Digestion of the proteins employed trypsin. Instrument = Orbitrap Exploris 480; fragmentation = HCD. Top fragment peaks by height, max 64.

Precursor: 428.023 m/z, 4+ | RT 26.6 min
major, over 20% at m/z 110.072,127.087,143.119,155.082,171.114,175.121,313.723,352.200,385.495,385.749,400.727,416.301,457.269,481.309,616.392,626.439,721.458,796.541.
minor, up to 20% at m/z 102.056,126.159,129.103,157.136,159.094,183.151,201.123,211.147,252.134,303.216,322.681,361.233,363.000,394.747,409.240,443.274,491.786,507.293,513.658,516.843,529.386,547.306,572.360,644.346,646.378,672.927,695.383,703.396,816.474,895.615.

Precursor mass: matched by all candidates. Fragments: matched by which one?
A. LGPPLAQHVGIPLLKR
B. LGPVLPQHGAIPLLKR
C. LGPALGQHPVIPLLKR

Answer: A
Matched fragment ions of the b and y series: 16 for A, 10 for B and 10 for C.

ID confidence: near certain, 99%
What each peak is:
110.072  imm. H
127.087  int. GP-CO
143.119  a2+
155.082  int. GP
171.114  b2+
175.121  y1+
183.151  int. PL-CO
211.147  int. PL
252.134  int. GPP
303.216  y2+
313.723  y5++
361.233  y13++++
385.495  y14++++
385.749  y14++++ isotope
416.301  y3+
457.269  b9++
481.309  y13+++
507.293  int. PPLAQ
513.658  y14+++
516.843  y9++
529.386  y4+
547.306  int. PLAQH
572.360  y10-NH3++
616.392  y11++
626.439  y5+
672.927  y12++
721.458  y13++
796.541  y7+
895.615  y8+